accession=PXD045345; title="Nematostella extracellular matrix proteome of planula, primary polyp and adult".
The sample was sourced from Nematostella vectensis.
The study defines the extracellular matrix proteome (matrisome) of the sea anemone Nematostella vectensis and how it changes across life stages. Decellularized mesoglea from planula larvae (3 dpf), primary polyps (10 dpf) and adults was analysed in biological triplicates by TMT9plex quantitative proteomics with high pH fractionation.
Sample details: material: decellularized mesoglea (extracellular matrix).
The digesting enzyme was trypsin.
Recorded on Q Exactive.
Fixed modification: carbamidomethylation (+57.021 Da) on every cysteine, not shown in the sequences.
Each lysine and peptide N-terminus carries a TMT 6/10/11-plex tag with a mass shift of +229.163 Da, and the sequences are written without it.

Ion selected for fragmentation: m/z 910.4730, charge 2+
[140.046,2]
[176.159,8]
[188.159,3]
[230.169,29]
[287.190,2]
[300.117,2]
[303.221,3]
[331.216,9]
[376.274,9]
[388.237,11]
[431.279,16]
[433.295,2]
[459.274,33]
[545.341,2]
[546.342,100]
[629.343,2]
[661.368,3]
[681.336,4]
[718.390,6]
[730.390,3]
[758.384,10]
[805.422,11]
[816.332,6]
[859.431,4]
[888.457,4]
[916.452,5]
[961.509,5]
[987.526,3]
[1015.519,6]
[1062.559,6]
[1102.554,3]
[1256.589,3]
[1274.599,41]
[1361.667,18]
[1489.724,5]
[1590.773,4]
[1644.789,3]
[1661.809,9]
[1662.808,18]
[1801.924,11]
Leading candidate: TGAP[Oxidation]GETGVSGDP[Oxidation]GK
How sure: fair
Ions assigned:
[140.046,2] <unassigned>
[176.159,8] <unassigned>
[188.159,3] <unassigned>
[230.169,29] <intact tag>
[287.190,2] <unassigned>
[300.117,2] <int(P[Oxidation]GE)>
[303.221,3] <a1>
[331.216,9] <b1>
[376.274,9] <y1>
[388.237,11] <b2>
[431.279,16] <a3>
[433.295,2] <y2>
[459.274,33] <b3>
[545.341,2] <unassigned>
[546.342,100] <y3>
[629.343,2] <b5>
[661.368,3] <y4>
[681.336,4] <y12^2+>
[718.390,6] <y5>
[730.390,3] <a6>
[758.384,10] <b6>
[805.422,11] <y6>
[816.332,6] <unassigned>
[859.431,4] <b7>
[888.457,4] <a8>
[916.452,5] <b8>
[961.509,5] <y8>
[987.526,3] <a9>
[1015.519,6] <b9>
[1062.559,6] <y9>
[1102.554,3] <b10>
[1256.589,3] <b12-H2O>
[1274.599,41] <b12>
[1361.667,18] <y12>
[1489.724,5] <y14>
[1590.773,4] <unassigned>
[1644.789,3] <unassigned>
[1661.809,9] <unassigned>
[1662.808,18] <unassigned>
[1801.924,11] <unassigned>